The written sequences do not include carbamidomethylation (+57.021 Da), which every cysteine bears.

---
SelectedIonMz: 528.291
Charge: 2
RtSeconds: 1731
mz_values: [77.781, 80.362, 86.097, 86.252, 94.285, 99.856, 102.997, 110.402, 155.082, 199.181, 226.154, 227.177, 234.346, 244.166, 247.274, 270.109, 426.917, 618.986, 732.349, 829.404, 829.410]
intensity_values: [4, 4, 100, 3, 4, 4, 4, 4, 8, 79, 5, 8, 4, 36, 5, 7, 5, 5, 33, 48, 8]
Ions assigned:
- immonium L/I, 86.097
- a2, 199.181
- y8, 829.404
- y2, 244.166
- y7, 732.349
- b2, 227.177
- int. PG, 155.082
- int. PGD, 270.109
- y2-H2O, 226.154
Assignment: IIPGDSTQPK (confidence 0.90)
PTMs: none; Chemical formula: C46H78N12O16; Intensity explained: 86%; Backbone bonds with an ion: 3 of 9; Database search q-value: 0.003; Order not shown by the fragments: G4-Q8, P9-K10

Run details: Phosphopeptide enrichment by HAMMOC; proteomics LC-MS/MS processed with MaxQuant. The enzyme used for digestion was trypsin.